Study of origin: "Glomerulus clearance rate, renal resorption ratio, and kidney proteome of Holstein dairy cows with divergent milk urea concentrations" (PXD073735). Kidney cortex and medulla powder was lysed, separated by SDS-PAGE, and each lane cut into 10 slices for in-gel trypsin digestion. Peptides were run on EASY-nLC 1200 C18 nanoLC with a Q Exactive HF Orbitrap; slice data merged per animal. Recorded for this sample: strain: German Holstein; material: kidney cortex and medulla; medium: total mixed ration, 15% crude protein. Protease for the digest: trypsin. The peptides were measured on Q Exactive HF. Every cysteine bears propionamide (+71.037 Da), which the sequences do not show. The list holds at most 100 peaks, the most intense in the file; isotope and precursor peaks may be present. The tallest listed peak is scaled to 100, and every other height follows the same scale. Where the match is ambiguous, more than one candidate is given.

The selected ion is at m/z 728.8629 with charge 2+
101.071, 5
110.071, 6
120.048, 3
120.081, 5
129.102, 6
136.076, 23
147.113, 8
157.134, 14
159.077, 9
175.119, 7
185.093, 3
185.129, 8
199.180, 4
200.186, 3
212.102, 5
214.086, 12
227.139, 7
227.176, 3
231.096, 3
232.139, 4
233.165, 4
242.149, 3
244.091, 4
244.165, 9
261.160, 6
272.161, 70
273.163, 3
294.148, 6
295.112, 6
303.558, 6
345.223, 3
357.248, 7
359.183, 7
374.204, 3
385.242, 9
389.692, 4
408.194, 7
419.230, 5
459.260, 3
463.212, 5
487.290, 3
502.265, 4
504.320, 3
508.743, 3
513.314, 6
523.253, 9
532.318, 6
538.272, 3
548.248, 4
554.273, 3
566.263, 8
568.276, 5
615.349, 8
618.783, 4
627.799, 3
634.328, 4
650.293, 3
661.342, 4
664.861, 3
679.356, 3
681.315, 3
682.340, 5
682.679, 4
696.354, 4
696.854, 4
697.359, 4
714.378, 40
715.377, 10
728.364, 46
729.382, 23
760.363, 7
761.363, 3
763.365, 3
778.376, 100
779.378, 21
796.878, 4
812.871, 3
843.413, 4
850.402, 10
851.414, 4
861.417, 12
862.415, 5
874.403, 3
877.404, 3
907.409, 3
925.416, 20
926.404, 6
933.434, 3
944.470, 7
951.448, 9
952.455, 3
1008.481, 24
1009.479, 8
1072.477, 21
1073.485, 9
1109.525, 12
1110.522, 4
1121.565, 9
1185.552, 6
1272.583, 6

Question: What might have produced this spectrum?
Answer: TGIIFM(+15.99)PGTTQM(+15.99)K (confidence 0.99)

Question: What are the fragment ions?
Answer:
ion	m/z
imm. Q	101.071
imm. F	120.081
y1-H2O	129.102
y1	147.113
b2	159.077
internal II-CO	199.180
internal II	227.176
internal IF-CO	233.165
a3	244.165
internal IF	261.160
b3	272.161
b3 13C	273.163
y2	294.148
internal FM(+15.99)	295.112
a4	357.248
b4	385.242
y7++	389.692
internal IFM(+15.99)	408.194
y4-CH4SO	459.260
y8++	463.212
a5	504.320
y4	523.253
b5	532.318
b6-CH4SO	615.349
b6-H2O	661.342
b6	679.356
y6	681.315
y7-CH4SO	714.378
y7-CH4SO 13C	715.377
y7-H2O	760.363
y7-H2O 13C	761.363
y7	778.376
y7 13C	779.378
y8-CH4SO	861.417
y8-CH4SO 13C	862.415
y8-H2O	907.409
y8	925.416
y9-CH4SO	1008.481
y9-CH4SO 13C	1009.479
y9	1072.477
y9 13C	1073.485
y10-CH4SO	1121.565
y10	1185.552
Likely also present: ALYGTTSETATWR, charge 2, m/z 728.86; its peaks: y1 175.119, b2 185.129, y5 634.328, y7 850.402, y8 951.448, y10 1109.525, y11 1272.583